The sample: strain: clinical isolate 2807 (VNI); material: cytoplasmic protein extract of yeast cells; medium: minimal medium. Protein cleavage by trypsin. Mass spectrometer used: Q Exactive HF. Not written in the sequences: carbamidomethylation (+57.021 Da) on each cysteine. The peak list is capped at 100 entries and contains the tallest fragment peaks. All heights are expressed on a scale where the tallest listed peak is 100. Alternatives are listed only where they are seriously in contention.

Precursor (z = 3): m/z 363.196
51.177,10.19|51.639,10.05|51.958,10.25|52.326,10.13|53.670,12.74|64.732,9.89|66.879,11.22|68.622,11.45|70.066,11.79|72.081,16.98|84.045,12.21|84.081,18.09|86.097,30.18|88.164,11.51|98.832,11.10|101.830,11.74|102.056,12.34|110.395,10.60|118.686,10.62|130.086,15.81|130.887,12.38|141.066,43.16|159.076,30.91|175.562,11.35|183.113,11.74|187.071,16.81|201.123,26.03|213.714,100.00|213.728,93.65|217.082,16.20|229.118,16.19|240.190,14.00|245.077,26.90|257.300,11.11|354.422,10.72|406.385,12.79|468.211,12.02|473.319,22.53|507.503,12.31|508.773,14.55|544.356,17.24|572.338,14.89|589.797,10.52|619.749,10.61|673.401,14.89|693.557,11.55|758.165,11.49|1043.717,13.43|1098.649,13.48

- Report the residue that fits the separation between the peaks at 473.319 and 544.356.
  Observed difference: 71.037. Matching residue: alanine (A). Residue mass: 71.037.

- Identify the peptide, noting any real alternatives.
  1. ADEVEAGLRK - 0.99

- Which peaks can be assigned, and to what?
  a2	159.076
Imm-L/I	86.097
y4	473.319
Imm-K-NH3	84.081
y5	544.356
Imm-V	72.081
b2	187.071
y1-NH3	130.086
y6	673.401
y9^2	508.773
Imm-E	102.056
Imm-E-H2O	84.045

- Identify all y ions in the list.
  y4, y5, y6 and y9.

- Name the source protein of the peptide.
  Presequence protease, mitochondrial (CNAG_01339, J9VMX9), residues 1034 to 1043.

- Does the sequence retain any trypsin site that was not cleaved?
  No cut occurred after R9, so the count is 1.